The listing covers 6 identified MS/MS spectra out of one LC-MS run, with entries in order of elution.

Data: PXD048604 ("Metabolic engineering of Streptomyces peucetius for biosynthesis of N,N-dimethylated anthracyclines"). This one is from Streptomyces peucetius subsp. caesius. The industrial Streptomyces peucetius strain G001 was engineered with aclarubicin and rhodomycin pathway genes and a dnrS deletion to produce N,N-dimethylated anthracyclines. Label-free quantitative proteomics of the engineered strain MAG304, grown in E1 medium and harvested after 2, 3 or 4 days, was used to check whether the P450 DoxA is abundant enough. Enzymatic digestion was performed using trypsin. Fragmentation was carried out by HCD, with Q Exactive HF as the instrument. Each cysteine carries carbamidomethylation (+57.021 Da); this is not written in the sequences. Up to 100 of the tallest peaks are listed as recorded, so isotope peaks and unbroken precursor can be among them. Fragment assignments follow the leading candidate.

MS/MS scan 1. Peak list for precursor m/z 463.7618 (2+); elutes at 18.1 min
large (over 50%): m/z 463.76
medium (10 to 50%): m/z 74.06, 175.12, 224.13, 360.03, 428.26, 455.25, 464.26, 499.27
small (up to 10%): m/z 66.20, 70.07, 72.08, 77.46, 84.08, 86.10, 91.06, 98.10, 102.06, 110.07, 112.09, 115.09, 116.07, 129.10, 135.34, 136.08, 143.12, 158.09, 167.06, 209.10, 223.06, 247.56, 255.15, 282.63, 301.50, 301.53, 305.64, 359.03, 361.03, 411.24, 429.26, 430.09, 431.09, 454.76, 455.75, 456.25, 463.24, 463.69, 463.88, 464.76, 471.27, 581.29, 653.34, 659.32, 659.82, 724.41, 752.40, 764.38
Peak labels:
y1 +R	175.12
y4 +PGV	428.26
b5	499.27
b7 +PG	653.34
b8 +V	752.40
y1-NH3	158.09
y4-NH3	411.24
a5	471.27
a8	724.41
p-H2O 2+	454.76
p-NH3 2+	455.25
p 2+	463.76
imm. P	70.07
imm. V	72.08
imm. E	102.06
imm. R-NH3	112.09
y4 iso1	429.26
p-NH3 2+ iso1	455.75
p-NH3 2+ iso2	456.25
p 2+ iso1	464.26
p 2+ iso2	464.76
Candidate peptides: {"RGVGEPGVR": 0.85}
PTMs: none
Precursor error: -0.3 ppm
Species: Streptomyces peucetius

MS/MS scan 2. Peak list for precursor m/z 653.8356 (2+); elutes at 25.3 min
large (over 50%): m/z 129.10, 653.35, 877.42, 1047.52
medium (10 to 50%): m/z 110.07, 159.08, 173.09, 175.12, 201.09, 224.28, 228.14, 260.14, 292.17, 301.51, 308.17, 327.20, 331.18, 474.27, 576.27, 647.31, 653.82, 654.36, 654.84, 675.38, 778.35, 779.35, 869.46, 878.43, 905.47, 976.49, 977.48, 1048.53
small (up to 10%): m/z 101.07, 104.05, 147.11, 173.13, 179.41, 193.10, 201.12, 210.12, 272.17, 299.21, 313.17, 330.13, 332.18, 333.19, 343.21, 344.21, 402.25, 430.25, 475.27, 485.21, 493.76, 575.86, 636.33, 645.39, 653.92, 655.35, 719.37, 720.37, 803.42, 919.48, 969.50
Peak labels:
y1 +R	175.12
y3 +GT	333.19
y6 +GGE	576.27
y7 +A	647.31
y8 +M	778.35
y9 +V	877.42
y10 +V	976.49
y11 +A	1047.52
b2 +MK	260.14
b3 +A	331.18
b4 +V	430.25
b3-H2O	313.17
a4	402.25
internal GT	159.08
internal KAV	299.21
imm. M	104.05
y8 iso1	779.35
y9 iso1	878.43
y11 iso1	1048.53
Candidate peptides: {"MKAVVMAGGEGTR": 0.99}
PTMs: none
Precursor error: +2.5 ppm

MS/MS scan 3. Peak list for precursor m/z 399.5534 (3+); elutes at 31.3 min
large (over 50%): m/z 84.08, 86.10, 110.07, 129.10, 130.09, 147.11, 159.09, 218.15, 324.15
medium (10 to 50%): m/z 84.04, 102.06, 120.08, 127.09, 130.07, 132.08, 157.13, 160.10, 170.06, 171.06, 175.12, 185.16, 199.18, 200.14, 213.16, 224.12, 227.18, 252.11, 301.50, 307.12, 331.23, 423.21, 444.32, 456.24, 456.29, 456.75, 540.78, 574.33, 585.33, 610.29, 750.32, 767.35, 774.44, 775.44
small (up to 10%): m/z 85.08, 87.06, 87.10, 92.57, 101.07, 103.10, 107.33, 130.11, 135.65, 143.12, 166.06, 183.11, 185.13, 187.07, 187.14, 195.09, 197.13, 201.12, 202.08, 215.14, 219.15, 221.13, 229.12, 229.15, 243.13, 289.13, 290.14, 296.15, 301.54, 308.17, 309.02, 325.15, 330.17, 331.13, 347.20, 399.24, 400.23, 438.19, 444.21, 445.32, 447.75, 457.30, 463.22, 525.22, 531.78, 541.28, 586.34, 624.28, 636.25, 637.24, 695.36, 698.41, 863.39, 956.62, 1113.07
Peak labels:
y1 +K	147.11
y2 +A	218.15
y3 +L	331.23
y4 +L	444.32
y7 +NSE	774.44
b3 +VWH	423.21
y1-H2O	129.10
y1-NH3	130.09
y2-H2O	200.14
y2-NH3	201.12
y9-NH3 2+	540.78
internal SEL	330.17
internal NSE	331.13
internal WHN	438.19
internal NSEL	444.21
internal WHNS	525.22
imm. E-H2O	84.04
imm. K-NH3	84.08
imm. L/I	86.10
imm. N	87.06
imm. E	102.06
imm. H	110.07
imm. W	159.09
imm. K-NH3 iso1	85.08
imm. L/I iso1	87.10
y1-H2O iso1	130.11
imm. W iso1	160.10
y2 iso1	219.15
y4 iso1	445.32
y9-NH3 2+ iso1	541.28
y7 iso1	775.44
Candidate peptides: {"VWHNSELLAK": 0.99}
PTMs: none
Precursor error: +2.8 ppm

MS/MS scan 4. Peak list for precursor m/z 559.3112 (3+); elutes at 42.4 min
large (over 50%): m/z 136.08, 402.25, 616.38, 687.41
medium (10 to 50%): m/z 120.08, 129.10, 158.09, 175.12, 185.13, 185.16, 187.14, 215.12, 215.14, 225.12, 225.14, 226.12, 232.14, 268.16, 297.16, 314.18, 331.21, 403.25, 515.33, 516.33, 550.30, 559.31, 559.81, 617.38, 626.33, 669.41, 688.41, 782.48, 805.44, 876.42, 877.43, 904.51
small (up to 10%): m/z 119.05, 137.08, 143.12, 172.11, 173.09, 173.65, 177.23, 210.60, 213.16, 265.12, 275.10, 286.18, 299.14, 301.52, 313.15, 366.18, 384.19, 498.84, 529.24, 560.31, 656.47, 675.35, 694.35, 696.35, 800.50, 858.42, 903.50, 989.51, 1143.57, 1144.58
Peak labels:
y1 +R	175.12
y2 +G	232.14
y3 +V	331.21
y4 +A	402.25
y5 +L	515.33
y6 +T	616.38
y7 +A	687.41
y8 +L	800.50
b6	626.33
b8 +SY	876.42
b9 +L	989.51
y1-NH3	158.09
y2-NH3	215.12
y3-NH3	314.18
y7-H2O	669.41
b3-NH3	313.15
b8-H2O	858.42
b11-H2O	1143.57
p 3+	559.31
internal AT	173.09
internal LA	185.13
internal TL-CO	187.14
internal TL	215.14
internal PQ	226.12
internal LAT-H2O	268.16
internal LAT	286.18
internal PQA	297.16
internal PQAS	384.19
imm. Y	136.08
imm. Y iso1	137.08
y4 iso1	403.25
y5 iso1	516.33
y6 iso1	617.38
y7 iso1	688.41
b8 iso1	877.43
b11-H2O iso1	1144.58
Candidate peptides: {"SNKPQASYLATLAVGR": 0.99}
PTMs: none
Precursor error: +3.8 ppm
Species: Streptomyces peucetius

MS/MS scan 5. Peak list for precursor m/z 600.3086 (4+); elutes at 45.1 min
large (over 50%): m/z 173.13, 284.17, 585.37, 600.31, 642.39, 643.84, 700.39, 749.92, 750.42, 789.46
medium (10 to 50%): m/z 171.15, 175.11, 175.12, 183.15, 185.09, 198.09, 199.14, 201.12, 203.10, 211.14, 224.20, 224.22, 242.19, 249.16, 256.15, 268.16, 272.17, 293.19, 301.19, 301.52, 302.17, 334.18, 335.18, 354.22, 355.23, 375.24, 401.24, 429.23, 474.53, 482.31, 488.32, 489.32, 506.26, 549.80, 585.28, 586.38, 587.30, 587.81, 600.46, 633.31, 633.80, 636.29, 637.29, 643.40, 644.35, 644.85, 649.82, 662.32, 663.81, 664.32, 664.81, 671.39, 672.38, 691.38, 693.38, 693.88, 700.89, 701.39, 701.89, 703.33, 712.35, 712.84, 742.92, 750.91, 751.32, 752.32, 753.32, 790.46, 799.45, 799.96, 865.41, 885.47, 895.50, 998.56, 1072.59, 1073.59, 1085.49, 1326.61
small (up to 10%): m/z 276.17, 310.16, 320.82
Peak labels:
y1 +R	175.12
y2 +T	276.17
y3 +V	375.24
y4 +L	488.32
y5 +P	585.37
y5 2+	293.19
y6 +G	642.39
y7 +F	789.46
y9 +PW	1072.59
b13	1326.61
b13 2+	663.81
b14 2+ +P	712.35
b3-H2O	198.09
b14-H2O 2+	703.33
p 4+	600.31
internal GPL	268.16
internal PWFGP	585.28
y4 iso1	489.32
y5 iso1	586.38
y6 iso1	643.40
b13 2+ iso1	664.32
y7 iso1	790.46
y9 iso1	1073.59
Candidate peptides: {"GTGIAHSIHEGHEPWFGPLVTR": 0.90}
PTMs: none
Precursor error: +3.1 ppm

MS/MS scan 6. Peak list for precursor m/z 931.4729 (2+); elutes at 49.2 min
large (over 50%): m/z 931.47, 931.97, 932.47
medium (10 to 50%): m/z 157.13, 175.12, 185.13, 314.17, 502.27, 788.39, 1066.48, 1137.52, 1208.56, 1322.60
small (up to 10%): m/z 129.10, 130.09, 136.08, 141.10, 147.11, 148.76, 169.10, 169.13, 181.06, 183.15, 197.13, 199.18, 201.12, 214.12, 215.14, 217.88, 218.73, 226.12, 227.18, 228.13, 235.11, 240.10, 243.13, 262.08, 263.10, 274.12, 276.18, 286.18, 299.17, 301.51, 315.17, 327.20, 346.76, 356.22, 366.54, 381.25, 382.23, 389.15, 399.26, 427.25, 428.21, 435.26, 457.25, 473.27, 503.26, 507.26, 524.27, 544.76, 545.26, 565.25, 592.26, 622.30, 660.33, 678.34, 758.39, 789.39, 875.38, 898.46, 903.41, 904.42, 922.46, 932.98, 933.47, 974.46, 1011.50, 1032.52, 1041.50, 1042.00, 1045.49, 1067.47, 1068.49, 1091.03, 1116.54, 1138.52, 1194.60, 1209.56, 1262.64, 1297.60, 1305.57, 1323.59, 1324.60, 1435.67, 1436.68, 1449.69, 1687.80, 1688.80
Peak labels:
y1 +R	175.12
y4 +PTE	502.27
y6 +GT	660.33
y8 +GA	788.39
y9 +D	903.41
y10 +Y	1066.48
y11 +A	1137.52
y12 +A	1208.56
y13 +N	1322.60
y14 +L	1435.67
b2 +AL	185.13
b3 +E	314.17
b4 +I	427.25
b17	1687.80
y13-NH3	1305.57
a2	157.13
a3	286.18
a4	399.26
p-H2O 2+	922.46
p 2+	931.47
internal IL-CO	199.18
internal LE-CO	215.14
internal IL	227.18
internal LN	228.13
internal AY	235.11
internal LE	243.13
internal LNA	299.17
internal LEI	356.22
imm. Y	136.08
b3 iso1	315.17
y8 iso1	789.39
y9 iso1	904.42
p 2+ iso1	931.97
p 2+ iso2	932.47
p 2+ iso3	932.98
y11 iso1	1138.52
y12 iso1	1209.56
y14 iso1	1436.68
b17 iso1	1688.80
Candidate peptides: {"ALEILNAAYDGAGTPTER": 0.99}
PTMs: none
Precursor error: +5.1 ppm